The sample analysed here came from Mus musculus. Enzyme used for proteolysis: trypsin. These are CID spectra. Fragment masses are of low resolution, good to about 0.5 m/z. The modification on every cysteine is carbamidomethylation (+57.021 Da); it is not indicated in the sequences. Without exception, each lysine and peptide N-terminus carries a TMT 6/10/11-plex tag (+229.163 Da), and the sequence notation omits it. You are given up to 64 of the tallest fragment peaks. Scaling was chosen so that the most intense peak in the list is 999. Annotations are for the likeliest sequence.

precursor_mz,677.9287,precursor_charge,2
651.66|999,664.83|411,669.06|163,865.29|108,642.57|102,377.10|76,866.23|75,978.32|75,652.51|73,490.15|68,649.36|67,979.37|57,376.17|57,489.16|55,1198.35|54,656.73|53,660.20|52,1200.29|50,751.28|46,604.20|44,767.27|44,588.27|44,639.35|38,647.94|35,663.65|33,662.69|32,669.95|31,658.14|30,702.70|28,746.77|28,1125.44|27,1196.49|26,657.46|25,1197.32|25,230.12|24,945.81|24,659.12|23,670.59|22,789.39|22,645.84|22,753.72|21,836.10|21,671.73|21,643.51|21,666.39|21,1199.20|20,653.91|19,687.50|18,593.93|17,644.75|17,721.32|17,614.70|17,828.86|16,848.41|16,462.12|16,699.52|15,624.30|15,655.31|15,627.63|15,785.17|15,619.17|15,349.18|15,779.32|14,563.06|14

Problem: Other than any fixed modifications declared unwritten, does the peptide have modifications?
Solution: Negative.

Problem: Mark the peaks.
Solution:
m/z 489.16: y2 +IK
m/z 588.27: y3 +V
m/z 751.28: y4 +Y
m/z 865.29: y5 +N
m/z 377.10: b1 +F
m/z 490.15: b2 +I
m/z 604.20: b3 +N
m/z 767.27: b4 +Y
m/z 979.37: b6 +VI
m/z 462.12: a2
m/z 669.06: prec-H2O++

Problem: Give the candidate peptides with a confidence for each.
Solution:
1. FINYVIK (0.99)

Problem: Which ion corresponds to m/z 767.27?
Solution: m/z 767.27 = b4; the first 4 residues (FINY), charge 1+.

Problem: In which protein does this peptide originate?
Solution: N-acetylneuraminate lyase (Npl, Q9DCJ9), residues 252 to 258.

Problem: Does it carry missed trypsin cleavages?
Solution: No site was missed.

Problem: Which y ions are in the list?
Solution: y2, y3, y4 and y5.